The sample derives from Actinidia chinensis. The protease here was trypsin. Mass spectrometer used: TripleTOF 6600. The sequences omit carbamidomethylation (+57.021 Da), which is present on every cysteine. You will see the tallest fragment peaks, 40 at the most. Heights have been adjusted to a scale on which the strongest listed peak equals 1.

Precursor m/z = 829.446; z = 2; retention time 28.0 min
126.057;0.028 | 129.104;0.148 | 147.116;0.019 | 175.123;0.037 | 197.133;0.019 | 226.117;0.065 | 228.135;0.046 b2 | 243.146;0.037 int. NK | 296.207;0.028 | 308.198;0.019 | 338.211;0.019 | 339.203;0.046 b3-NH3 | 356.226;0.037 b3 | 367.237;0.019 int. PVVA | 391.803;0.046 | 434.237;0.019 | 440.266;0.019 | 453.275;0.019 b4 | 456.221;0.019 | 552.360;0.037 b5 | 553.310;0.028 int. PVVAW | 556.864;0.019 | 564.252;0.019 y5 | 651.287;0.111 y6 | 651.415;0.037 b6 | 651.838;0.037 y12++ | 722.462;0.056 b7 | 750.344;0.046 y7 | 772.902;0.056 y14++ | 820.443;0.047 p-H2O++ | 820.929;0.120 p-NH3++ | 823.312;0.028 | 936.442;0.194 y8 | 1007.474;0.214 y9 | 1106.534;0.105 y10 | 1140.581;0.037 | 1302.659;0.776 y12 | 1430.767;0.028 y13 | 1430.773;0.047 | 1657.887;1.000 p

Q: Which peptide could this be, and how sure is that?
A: INKPVVAWVSGTCAR
Confidence: near certain
Close rivals: none found

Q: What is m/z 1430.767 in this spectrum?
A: Identity of m/z 1430.767: y13 - the last 13 residues (KPVVAWVSGTCAR), charge 1+.

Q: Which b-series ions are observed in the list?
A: b2, b3, b4, b5, b6 and b7.

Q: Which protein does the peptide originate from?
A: ATP citrate synthase (CEY00_Acc33062, A0A2R6P4M7), residues 249 to 263; number of other genes with the same peptide: 1.